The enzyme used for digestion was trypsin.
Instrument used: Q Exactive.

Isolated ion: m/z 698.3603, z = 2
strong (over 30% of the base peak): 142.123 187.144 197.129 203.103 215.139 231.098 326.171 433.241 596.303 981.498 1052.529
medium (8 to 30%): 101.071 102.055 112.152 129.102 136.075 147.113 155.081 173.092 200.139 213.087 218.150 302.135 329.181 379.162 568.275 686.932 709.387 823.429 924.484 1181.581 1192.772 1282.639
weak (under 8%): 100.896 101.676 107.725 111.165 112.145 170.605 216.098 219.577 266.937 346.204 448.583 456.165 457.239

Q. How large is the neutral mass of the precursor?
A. 1394.706 Da, obtained as 2 × (m/z − 1.00728).

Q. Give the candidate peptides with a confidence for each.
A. ITEAGTNLYSQAK (prob. 0.99)

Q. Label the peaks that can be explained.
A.
197.129  b2-18
187.144  a2
433.241  y4
1052.529  y10
981.498  y9
596.303  y5
231.098  int(TE)
326.171  b3-18
203.103  int(TE-28)
215.139  b2
102.055  Imm-E
823.429  y7
329.181  y3-17
924.484  y8
147.113  y1
1181.581  y11
136.075  Imm-Y
129.102  y1-18
218.150  y2
302.135  int(TEA)
101.071  Imm-Q
200.139  y2-18
213.087  int(TE-18)
709.387  y6
379.162  int(YSQ)
216.098  int(TN)
346.204  y3

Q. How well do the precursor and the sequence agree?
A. Compared with the calculated m/z (698.3594), the error amounts to +1.4 ppm.

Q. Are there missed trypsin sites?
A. Missed cleavages: none.